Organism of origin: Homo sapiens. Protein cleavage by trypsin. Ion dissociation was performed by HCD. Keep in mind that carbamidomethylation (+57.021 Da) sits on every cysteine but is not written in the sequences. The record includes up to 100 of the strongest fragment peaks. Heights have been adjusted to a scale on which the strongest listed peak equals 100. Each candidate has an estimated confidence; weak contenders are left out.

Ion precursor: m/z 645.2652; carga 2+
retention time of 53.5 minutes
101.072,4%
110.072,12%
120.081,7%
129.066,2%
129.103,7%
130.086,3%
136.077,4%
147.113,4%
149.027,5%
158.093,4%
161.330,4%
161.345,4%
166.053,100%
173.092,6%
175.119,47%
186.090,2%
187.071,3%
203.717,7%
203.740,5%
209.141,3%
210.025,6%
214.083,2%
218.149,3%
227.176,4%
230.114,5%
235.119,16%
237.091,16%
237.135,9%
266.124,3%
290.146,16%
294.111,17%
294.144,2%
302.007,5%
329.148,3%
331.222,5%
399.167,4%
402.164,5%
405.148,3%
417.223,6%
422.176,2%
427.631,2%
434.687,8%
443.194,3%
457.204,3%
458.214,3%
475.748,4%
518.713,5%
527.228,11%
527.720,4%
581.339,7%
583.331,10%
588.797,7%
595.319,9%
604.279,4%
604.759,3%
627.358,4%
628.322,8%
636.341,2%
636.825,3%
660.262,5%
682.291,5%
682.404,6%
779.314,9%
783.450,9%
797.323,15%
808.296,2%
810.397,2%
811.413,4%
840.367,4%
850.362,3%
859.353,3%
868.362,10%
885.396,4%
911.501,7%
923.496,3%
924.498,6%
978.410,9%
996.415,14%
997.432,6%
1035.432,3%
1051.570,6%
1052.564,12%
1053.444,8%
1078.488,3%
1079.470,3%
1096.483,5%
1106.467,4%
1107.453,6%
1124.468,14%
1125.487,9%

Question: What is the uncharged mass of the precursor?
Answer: The expression (m/z − 1.00728) × 2 evaluates to 1288.516 Da.

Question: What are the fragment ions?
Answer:
166.053 → y1
237.091 → y2
294.111 → y3
422.176 → y4
235.119 → b2
682.291 → b7
797.323 → b8
399.167 → b8^2+
868.362 → b9
434.687 → b9^2+
996.415 → b10
1053.444 → b11
527.228 → b11^2+
1124.468 → b12
173.092 → y2-CH4SO
230.114 → y3-CH4SO
405.148 → y4-NH3
779.314 → b8-H2O
850.362 → b9-H2O
978.410 → b10-H2O
1035.432 → b11-H2O
518.713 → b11-NH3^2+
1106.467 → b12-H2O
1107.453 → b12-NH3
840.367 → a9
1096.483 → a12
129.066 → int(GA)
187.071 → int(AD)
101.072 → Q immonium
110.072 → H immonium
120.081 → F immonium

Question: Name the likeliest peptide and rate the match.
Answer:
1) HPGDFGADAQGAM[+15.9949], probability 99%